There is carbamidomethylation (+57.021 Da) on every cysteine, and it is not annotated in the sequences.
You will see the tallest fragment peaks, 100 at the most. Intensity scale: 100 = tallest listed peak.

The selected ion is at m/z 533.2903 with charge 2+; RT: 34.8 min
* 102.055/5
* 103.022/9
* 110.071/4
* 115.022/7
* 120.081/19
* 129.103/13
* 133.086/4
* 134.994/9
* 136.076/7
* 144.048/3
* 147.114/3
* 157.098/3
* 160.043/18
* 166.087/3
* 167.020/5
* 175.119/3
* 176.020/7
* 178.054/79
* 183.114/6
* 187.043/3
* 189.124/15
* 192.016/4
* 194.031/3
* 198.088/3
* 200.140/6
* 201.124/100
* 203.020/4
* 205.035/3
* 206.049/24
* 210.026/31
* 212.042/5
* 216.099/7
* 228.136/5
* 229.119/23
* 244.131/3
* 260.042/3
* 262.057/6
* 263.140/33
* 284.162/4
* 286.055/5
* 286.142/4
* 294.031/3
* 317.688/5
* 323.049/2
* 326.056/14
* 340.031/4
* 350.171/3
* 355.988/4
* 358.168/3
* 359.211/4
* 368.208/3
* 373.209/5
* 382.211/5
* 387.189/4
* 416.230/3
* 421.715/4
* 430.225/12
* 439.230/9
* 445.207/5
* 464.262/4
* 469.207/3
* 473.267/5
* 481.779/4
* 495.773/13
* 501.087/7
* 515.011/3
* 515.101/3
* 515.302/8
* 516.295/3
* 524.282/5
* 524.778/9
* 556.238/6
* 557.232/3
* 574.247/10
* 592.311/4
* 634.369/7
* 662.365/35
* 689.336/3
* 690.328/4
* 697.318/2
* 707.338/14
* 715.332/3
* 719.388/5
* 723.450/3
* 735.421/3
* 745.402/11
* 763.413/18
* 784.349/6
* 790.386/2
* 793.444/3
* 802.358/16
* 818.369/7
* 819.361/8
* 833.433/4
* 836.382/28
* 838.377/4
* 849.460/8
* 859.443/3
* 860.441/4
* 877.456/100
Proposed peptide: LRSTGFTNLG
Reliability: near certain
Next best: none in contention
Modified residues: none
Formula: C46H76N14O15
Mass error: +4.3 ppm
Protein's organism: Homo sapiens
Neutral mass: 1064.566 Da
Order not shown by the fragments: L1-F6
Interpreted peaks: 189.124 y2, 662.365 b6, 763.413 b7, 382.211 b7²⁺, 877.456 b8, 439.230 b8²⁺, 495.773 b9²⁺, 286.142 y3-NH3, 387.189 y4-NH3, 745.402 b7-H2O, 373.209 b7-H2O²⁺, 859.443 b8-H2O, 430.225 b8-H2O²⁺, 634.369 a6, 735.421 a7, 849.460 a8, 524.282 precursor-H2O²⁺, 524.778 precursor-NH3²⁺, 120.081 imm F

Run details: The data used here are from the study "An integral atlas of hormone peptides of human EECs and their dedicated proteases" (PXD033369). The sample analysed here came from Homo sapiens. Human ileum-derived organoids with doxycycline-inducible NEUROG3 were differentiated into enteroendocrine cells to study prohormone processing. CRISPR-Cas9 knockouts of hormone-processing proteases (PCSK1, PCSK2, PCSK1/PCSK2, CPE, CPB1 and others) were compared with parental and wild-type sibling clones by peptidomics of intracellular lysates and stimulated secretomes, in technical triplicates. Cleaved with trypsin. The instrument was Orbitrap Exploris 480.